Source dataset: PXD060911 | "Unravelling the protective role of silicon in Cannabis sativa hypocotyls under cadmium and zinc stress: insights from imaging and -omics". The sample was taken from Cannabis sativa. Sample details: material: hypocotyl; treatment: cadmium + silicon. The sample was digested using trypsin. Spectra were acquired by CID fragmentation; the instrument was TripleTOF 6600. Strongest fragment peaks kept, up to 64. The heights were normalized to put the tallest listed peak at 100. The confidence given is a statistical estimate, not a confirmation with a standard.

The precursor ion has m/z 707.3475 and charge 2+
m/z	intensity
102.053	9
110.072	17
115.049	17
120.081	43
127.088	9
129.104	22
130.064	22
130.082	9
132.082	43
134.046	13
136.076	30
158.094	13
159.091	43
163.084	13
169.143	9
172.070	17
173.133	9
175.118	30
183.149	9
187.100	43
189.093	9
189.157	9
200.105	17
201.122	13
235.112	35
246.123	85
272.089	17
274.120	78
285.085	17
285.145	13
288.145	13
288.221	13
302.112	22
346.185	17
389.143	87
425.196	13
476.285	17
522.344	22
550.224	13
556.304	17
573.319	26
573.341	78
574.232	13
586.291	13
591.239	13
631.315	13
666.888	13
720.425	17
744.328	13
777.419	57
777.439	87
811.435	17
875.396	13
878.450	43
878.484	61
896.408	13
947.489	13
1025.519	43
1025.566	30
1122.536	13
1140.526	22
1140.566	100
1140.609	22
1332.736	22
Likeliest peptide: SWDFTGFPITSR [secure]
PTMs: none; Chemical formula: C66H92N16O19; Monoisotopic mass: 1412.6725 Da; Precursor mass error: +5.6 ppm; Bonds covered: 7 of 11; Observed mass: 1412.680 Da; Order not fixed by the main ion series: S1-W2, G6-F7, I9-S11
Ions assigned: {"120.081": "imm F", "158.094": "y1-NH3", "159.091": "imm W", "175.118": "y1", "246.123": "a2", "274.120": "b2", "302.112": "int(WD)", "389.143": "b3", "476.285": "y4", "556.304": "y5-NH3", "573.341": "y5", "777.419": "y7", "878.484": "y8", "1122.536": "y10-H2O", "1140.566": "y10"}